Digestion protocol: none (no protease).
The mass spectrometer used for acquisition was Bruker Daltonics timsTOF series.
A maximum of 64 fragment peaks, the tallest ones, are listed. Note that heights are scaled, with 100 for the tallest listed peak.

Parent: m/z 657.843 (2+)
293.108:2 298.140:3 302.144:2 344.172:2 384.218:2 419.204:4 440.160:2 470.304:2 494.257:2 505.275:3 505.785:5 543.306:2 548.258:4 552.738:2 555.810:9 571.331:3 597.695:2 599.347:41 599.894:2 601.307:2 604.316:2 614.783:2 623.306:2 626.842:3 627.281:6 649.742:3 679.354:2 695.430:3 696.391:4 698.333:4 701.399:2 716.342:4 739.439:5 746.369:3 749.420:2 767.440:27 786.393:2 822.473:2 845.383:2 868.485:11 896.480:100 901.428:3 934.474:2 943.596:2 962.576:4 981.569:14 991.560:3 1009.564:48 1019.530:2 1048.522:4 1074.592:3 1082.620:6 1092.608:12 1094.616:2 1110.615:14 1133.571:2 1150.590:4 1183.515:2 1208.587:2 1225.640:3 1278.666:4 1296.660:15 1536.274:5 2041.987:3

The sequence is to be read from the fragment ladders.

A precursor at m/z 657.843 with charge 2+ means a neutral mass of 1313.671 Da.

Starting from water plus a proton (19.018), the y series reads from the C-terminus:
y? 419.204: +400.186 = an unresolved gap
y? 548.258: +129.054 = E
y? 716.342: +168.084 = a mass that would fit A + P
y? 845.383: +129.041 = E
Intact peptide (MH+) less the final y ion: 469.30 = an unresolved gap

In the b series, reading runs from the N-terminus and begins at a proton (1.007):
b? 470.304: +469.297 = an unresolved gap
b? 599.347: +129.043 = E
b? 696.391: +97.044 = P
b? 767.440: +71.049 = A
b? 896.480: +129.040 = E
b? 1009.564: +113.084 = L/I
b? 1110.615: +101.051 = T
b? 1225.640: +115.025 = D
Taking water and the last b ion from MH+ leaves 71.03 = A

Combined: <gap 469.297>EPAELTDA. These steps give only the mass of each gap. Leu and Ile weigh the same, so both are written L.

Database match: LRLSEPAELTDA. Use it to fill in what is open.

LRLS weighs 469.301, for the gap of 469.297.
Whole peptide: calculated 1313.683 Da, measured 1313.671.

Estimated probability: 0.99
Identified fragments: EPA internal 298.140, b7++ 384.218, y4 419.204, b4 470.304, b9++ 505.275, y5 548.258, b10++ 555.810, b5 599.347, y11++ 601.307, b11-H2O++ 604.316, b6 696.391, y7-H2O 698.333, y7 716.342, a7 739.439, b7-H2O 749.420, b7 767.440, y8 845.383, a8 868.485, b8 896.480, a9 981.569, b9-H2O 991.560, b9 1009.564, a10 1082.620, b10-H2O 1092.608, b10 1110.615, b11-NH3 1208.587, b11 1225.640